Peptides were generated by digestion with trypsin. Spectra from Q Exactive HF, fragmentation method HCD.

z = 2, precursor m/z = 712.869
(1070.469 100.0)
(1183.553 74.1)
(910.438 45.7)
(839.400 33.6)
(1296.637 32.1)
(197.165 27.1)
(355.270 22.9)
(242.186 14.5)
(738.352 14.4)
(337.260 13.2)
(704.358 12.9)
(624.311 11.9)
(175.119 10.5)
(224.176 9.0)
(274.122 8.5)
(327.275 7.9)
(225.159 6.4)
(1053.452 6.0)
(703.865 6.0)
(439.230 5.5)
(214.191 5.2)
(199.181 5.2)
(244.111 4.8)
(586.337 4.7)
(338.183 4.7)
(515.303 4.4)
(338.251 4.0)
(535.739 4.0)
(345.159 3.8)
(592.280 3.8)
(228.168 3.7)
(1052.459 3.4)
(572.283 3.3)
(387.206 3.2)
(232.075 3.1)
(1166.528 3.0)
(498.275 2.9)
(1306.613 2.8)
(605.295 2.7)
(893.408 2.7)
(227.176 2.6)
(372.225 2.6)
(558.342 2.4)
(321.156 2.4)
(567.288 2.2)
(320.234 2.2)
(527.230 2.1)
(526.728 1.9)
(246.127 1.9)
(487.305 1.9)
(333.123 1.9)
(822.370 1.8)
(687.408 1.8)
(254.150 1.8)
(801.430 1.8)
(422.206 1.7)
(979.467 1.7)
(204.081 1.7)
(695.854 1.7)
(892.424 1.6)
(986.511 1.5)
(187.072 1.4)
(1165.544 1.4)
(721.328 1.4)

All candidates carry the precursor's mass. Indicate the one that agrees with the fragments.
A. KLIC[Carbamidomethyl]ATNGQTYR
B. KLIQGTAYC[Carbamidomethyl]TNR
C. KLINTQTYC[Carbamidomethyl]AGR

Chosen: A (KLIC[Carbamidomethyl]ATNGQTYR). b and y ions matched to peaks: 19 for A, 8 for B and 8 for C.

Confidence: 99%
Interpreted peaks: y1 at 175.12, LI-CO internal at 199.18, C[Carbamidomethyl]A-CO internal at 204.08, a2 at 214.19, b2-H2O at 224.18, b2-NH3 at 225.16, LI internal at 227.18, C[Carbamidomethyl]A internal at 232.08, b2 at 242.19, IC[Carbamidomethyl]-CO internal at 246.13, IC[Carbamidomethyl] internal at 274.12, y2-NH3 at 321.16, a3 at 327.28, C[Carbamidomethyl]AT internal at 333.12, b3-H2O at 337.26, y2 at 338.18, IC[Carbamidomethyl]A internal at 345.16, b3 at 355.27, LIC[Carbamidomethyl] internal at 387.21, y3-NH3 at 422.21, y3 at 439.23, a4 at 487.31, b4-NH3 at 498.28, b4 at 515.30, y9-H2O++ at 526.73, y9-NH3++ at 527.23, y9++ at 535.74, a5 at 558.34, y4 at 567.29, b5 at 586.34, y10++ at 592.28, y5 at 624.31, prec-H2O++ at 703.87, prec-NH3++ at 704.36, y6-NH3 at 721.33, y6 at 738.35, b7 at 801.43, y7-NH3 at 822.37, y7 at 839.40, y8-H2O at 892.42, y8-NH3 at 893.41, y8 at 910.44, b9 at 986.51, y9-H2O at 1052.46, y9-NH3 at 1053.45, y9 at 1070.47, y10-H2O at 1165.54, y10-NH3 at 1166.53, y10 at 1183.55, y11 at 1296.64